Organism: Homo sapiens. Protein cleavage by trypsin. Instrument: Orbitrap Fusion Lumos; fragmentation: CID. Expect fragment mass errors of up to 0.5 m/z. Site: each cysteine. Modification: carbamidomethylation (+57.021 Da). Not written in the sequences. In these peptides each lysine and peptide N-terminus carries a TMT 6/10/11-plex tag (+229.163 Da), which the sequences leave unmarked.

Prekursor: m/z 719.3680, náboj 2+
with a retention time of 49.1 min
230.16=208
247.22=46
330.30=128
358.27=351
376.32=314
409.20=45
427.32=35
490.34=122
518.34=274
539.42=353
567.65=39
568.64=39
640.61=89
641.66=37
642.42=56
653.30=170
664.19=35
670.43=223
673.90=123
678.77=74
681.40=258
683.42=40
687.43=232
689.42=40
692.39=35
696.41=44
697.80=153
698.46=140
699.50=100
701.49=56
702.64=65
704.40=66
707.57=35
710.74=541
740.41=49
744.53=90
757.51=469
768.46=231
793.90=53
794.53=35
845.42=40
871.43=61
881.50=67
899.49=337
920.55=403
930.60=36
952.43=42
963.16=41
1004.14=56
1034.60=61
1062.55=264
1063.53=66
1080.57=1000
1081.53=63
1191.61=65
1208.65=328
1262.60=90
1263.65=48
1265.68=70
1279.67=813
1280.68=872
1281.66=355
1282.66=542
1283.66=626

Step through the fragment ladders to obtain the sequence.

From precursor m/z 719.3680 and charge 2+, the neutral mass comes to 1436.721 Da.

Reading from the C-terminal end, the y series starts at water plus a proton (19.018):
y1 376.32: +357.30 = K(+229.16)
y2 539.42: +163.10 = Y
y3 670.43: +131.01 = M
y4 757.51: +87.08 = S
y5 920.55: +163.04 = Y
y6 1080.57: +160.02 = C(+57.02)
Mass difference, last y ion to MH+: 357.16 = Q with the terminal +229.16

For the b series, read from the N-terminus and start from a proton (1.007):
b1 358.27: +357.26 = Q with the terminal +229.16
b2 518.34: +160.07 = C(+57.02)
b3 681.40: +163.06 = Y
b4 768.46: +87.06 = S
b5 899.49: +131.03 = M
b6 1062.55: +163.06 = Y
Between the last b ion and the whole peptide (MH+ - H2O): 357.17 = K(+229.16)

Peptide matched to the spectrum: QCYSMYK, computed mass 1436.720 Da.

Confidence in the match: near certain, 99%
Matched peaks: 330.30 -> a1, 358.27 -> b1, 376.32 -> y1, 490.34 -> a2, 518.34 -> b2, 539.42 -> y2, 653.30 -> a3, 670.43 -> y3, 681.40 -> b3, 710.74 -> parent-H2O 2+, 757.51 -> y4, 768.46 -> b4, 871.43 -> a5, 881.50 -> b5-H2O, 899.49 -> b5, 920.55 -> y5, 1034.60 -> a6, 1062.55 -> b6, 1080.57 -> y6, 1081.53 -> y6 isotope